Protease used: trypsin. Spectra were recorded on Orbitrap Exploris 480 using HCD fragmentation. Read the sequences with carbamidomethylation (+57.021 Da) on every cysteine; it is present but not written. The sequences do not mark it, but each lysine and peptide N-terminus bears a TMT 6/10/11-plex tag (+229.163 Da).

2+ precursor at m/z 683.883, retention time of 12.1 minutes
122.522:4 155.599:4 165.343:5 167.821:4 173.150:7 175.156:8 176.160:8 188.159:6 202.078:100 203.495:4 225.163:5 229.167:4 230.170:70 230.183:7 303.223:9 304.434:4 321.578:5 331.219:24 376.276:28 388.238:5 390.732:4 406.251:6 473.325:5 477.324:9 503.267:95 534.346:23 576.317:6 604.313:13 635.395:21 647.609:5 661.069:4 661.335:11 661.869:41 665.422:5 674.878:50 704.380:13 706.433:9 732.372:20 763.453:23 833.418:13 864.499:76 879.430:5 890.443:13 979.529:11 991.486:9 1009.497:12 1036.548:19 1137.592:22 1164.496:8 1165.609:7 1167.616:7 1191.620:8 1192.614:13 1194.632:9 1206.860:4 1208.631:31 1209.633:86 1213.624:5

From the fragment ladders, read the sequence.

Precursor m/z = 683.883, charge = 2+, neutral mass = 1365.751 Da.

y series | from C-terminus | start H2O + H+ (19.018):
y1 376.276: +357.258 = K(+229.16)
y2 477.324: +101.048 = T
y3 534.346: +57.022 = G
y4 635.395: +101.049 = T
y5 706.433: +71.038 = A
y6 763.453: +57.020 = G
y7 864.499: +101.046 = T
y8 979.529: +115.030 = D
y9 1036.548: +57.019 = G
Spacing between the final y ion and MH+: 330.21 = T with the terminal +229.16

Start at 1.007 (a proton) and follow the b series from the N-terminus:
b1 331.219: +330.212 = T with the terminal +229.16
b2 388.238: +57.019 = G
b3 503.267: +115.029 = D
b4 604.313: +101.046 = T
b5 661.335: +57.022 = G
b6 732.372: +71.037 = A
b7 833.418: +101.046 = T
b8 890.443: +57.025 = G
b9 991.486: +101.043 = T
Between the last b ion and the whole peptide (MH+ - H2O): 357.26 = K(+229.16)

Match: TGDTGATGTK, calculated mass 1365.751 Da.

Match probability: 99%
Peak assignments:
376.276 y1
477.324 y2
534.346 y3
635.395 y4
706.433 y5
763.453 y6
864.499 y7
979.529 y8
1036.548 y9
331.219 b1
388.238 b2
503.267 b3
604.313 b4
661.335 b5
732.372 b6
833.418 b7
890.443 b8
991.486 b9
303.223 a1
576.317 a4
704.380 a6
674.878 precursor-H2O 2+
230.170 intact tag